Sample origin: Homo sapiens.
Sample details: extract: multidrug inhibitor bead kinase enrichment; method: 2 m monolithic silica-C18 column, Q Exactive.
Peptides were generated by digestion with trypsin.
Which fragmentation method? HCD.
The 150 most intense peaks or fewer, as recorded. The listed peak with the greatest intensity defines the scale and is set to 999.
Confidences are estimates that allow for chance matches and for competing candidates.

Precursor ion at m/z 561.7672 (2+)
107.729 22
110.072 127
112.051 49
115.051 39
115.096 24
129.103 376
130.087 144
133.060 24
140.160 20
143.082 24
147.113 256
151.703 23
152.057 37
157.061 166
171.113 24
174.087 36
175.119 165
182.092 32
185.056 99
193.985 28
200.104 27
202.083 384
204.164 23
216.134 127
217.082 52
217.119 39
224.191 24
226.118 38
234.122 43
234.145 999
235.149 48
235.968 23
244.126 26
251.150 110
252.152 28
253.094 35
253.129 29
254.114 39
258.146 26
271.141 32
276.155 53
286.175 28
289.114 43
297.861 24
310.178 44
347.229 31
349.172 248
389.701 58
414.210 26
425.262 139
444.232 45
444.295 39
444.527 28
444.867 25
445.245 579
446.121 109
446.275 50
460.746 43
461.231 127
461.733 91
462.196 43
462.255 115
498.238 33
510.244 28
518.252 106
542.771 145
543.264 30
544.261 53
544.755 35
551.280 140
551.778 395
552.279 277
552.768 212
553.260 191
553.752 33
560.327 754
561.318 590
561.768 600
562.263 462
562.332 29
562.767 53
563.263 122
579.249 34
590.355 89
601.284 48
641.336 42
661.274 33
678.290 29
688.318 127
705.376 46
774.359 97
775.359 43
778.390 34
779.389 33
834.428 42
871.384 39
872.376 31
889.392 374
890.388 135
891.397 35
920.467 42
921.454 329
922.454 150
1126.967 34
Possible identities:
* SNSEDKLN[+0.9840]SK, probability 0.99
Modifications: deamidation on N8 | Formula: C44H75N13O21 | Precursor error: -0.2 ppm | Matched intensity: 48% | From protein: STE20-like serine/threonine-protein kinase (SLK, Q9H2G2) | Residues: 370-379 | Species: Homo sapiens | Neutral mass: 1121.520 Da
Marked peaks:
y1: 147.113
y2: 234.145
y3: 349.172
y4: 462.255
y5: 590.355
y6: 705.376
y7: 834.428
y8: 921.454
y8++: 461.231
y9++: 518.252
b2: 202.083
b3: 289.114
b6: 661.274
b7: 774.359
b8: 889.392
y1-H2O: 129.103
y1-NH3: 130.087
y2-H2O: 216.134
y2-NH3: 217.119
b2-NH3: 185.056
b8-H2O: 871.384
a2: 174.087
prec-H2O++: 552.768
prec-NH3++: 553.260
prec++: 561.768
SE internal: 217.082
y2 M+1: 235.149
y8++ M+1: 461.733
b7 M+1: 775.359
b8 M+1: 890.388
b8 M+2: 891.397
y8 M+1: 922.454